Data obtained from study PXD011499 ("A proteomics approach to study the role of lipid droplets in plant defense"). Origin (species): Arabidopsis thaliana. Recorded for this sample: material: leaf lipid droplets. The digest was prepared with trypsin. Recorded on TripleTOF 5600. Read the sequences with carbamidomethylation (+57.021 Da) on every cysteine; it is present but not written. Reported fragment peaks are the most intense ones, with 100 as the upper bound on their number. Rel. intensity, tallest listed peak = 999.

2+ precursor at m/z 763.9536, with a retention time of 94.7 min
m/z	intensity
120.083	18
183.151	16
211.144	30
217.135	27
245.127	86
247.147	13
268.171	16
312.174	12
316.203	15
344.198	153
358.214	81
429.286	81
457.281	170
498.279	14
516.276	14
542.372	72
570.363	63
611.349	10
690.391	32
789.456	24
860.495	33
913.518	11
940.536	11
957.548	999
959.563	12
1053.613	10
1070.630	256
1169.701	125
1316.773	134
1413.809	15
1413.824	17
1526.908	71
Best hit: LPFVLPAVFTIGPR - fair; LPFVIPAVFTIGPR - speculative
These differ only by I and L, which have the same mass.
Assigned peaks (best match):
* 957.548 = y9
* 1070.630 = y10
* 457.281 = b4
* 344.198 = internal-PFV
* 1316.773 = y12
* 1169.701 = y11
* 245.127 = internal-PF
* 429.286 = a4
* 358.214 = b3
* 542.372 = a5
* 1526.908 = p
* 570.363 = b5
* 860.495 = y8
* 690.391 = y6
* 211.144 = b2
* 217.135 = internal-PF-CO
* 789.456 = y7
* 120.083 = immonium F
* 1413.824 = y13
* 183.151 = a2
* 1053.613 = y10-NH3